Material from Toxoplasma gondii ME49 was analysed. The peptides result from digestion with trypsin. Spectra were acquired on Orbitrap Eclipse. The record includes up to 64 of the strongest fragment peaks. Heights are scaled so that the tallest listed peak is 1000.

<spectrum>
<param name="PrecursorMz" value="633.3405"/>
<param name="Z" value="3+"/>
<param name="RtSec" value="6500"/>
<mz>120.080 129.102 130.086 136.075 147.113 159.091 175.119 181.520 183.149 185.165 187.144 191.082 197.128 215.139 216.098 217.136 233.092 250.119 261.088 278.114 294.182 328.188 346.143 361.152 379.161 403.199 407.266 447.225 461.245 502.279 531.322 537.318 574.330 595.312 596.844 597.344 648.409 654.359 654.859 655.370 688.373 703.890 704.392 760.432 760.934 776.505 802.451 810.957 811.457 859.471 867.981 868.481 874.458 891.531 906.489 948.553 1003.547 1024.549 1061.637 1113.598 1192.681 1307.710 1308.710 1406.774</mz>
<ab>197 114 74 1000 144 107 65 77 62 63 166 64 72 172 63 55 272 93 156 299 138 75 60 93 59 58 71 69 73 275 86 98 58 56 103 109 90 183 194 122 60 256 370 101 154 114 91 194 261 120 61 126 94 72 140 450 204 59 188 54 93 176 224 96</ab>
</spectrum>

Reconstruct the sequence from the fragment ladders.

The precursor is at m/z 633.3405, its charge is 3+, and its neutral mass is 1897.000 Da.

y-ion series, C-terminus onward, starting at 19.018 (water plus a proton):
y1 147.113: +128.095 = K
y2 294.182: +147.069 = F
y3 407.266: +113.084 = L/I
y5 648.409: +241.143 = possibly L/I + Q
y6 776.505: +128.096 = K
y7 891.531: +115.026 = D
y8 948.553: +57.022 = G
y9 1061.637: +113.084 = L/I
y10 1192.681: +131.044 = M
y11 1307.710: +115.029 = D
y12 1406.774: +99.064 = V
Final y -> MH+: 491.23 = a stretch of undetermined residues

b series read N-terminus first; origin at a proton (1.007):
b2 278.114: +277.107 = possibly N + Y
b3 379.161: +101.047 = T

Joining the ladders at b 379.161 and y 1406.774: 113.08 = L/I

Combined: [277.107]TLVDMLGDK[241.143]LFK. These steps give only the mass of each gap. L is written for L/I.

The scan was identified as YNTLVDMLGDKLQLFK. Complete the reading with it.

277.107 = YN (calculated 277.106)
241.143 = LQ (calculated 241.143)
Total: 1897.002 Da calculated, 1897.000 Da from the precursor.

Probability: 99%
Fragment ions: 136.075: immonium Y; 948.553: y8; 704.392: y12++ iso1; 278.114: b2; 811.457: y14++ iso1; 703.890: y12++; 1308.710: y11 iso1; 120.080: immonium F; 654.859: y11++ iso1; 810.957: y14++; 1061.637: y9; 654.359: y11++; 1307.710: y11; 215.139: int TL; 187.144: int TL-CO; 261.088: b2-NH3; 760.934: y13++ iso1; 147.113: y1; 294.182: y2; 859.471: y15-NH3++; 129.102: y1-H2O; 776.505: y6; 597.344: y10++ iso1; 596.844: y10++; 760.432: y13++; 1406.774: y12; 1192.681: y10; 361.152: b3-H2O; 250.119: a2; 802.451: y14-NH3++; 648.409: y5; 531.322: y9++; 328.188: int LVD; 130.086: y1-NH3; 891.531: y7; 197.128: int TL-H2O; 407.266: y3; 216.098: int NT; 867.981: y15++; 346.143: int VDM; 379.161: b3